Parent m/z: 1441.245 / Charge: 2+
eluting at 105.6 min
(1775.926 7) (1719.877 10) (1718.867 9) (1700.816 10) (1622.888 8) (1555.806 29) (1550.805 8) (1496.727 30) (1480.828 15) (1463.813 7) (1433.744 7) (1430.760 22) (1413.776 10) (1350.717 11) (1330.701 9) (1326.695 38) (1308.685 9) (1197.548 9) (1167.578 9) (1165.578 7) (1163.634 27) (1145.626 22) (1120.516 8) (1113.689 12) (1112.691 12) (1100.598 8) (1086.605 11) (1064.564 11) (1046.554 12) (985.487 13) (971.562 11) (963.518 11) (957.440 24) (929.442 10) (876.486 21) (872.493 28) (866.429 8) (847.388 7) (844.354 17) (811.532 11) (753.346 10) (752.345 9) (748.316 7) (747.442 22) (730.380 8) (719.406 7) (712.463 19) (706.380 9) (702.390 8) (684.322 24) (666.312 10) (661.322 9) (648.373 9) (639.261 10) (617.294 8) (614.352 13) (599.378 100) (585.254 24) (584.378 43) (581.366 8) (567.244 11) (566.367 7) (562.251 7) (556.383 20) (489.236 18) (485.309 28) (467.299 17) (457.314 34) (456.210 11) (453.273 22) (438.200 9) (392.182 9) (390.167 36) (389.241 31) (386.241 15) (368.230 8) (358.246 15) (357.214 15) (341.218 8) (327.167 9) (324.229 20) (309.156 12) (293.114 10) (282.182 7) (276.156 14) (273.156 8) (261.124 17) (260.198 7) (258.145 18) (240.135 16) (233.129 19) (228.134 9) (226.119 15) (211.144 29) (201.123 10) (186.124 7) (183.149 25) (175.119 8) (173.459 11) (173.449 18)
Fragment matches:
ion	m/z
b2	186.124
internal PGA	226.119
y2-H2O	258.145
b3	273.156
y2	276.156
internal LPI	324.229
internal PGAT	327.167
internal GSIV	357.214
a4	358.246
b4-H2O	368.230
b4	386.241
y3	389.241
internal VYE	392.182
internal PILE	453.273
internal PGATE	456.210
a5	457.314
b5-H2O	467.299
b5	485.309
a6	556.383
b6-H2O	566.367
y5-H2O	581.366
b6	584.378
internal PGATEE	585.254
y5	599.378
y6	712.463
b7	747.442
y7	872.493
b8	876.486
b9	963.518
y8	971.562
b10-H2O	1046.554
b10	1064.564
y9	1100.598
b11-H2O	1145.626
b11	1163.634
b12-H2O	1308.685
b12	1326.695
y11	1330.701
y14	1555.806
y15	1718.867
y15 isotope	1719.877
Call: KGSIVVYESTVYPGATEEVC[+57.0215]LPILEK (99%)
Molecular formula: C130H209N29O42S
Share of listed intensity explained: 52%
Bond coverage: 19 of 25
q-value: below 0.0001
Species: Fusobacterium nucleatum
Neutral mass: 2880.475 Da
Residues the ladder does not order: K1-G2, P13-A15, T16-E17, P22-I23, E25-K26

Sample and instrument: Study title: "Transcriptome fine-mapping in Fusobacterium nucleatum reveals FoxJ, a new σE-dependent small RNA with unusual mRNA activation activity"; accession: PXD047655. The specimen is from Fusobacterium nucleatum subsp. nucleatum ATCC 23726. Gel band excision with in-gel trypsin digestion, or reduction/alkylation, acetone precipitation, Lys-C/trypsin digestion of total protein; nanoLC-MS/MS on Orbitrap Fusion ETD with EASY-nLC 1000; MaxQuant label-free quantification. Recorded for this sample: strain: ATCC 23726; material: cells; genome: NZ_CP028109.1. The sample was digested using trypsin. Note that the data were acquired on Orbitrap Fusion with HCD fragmentation.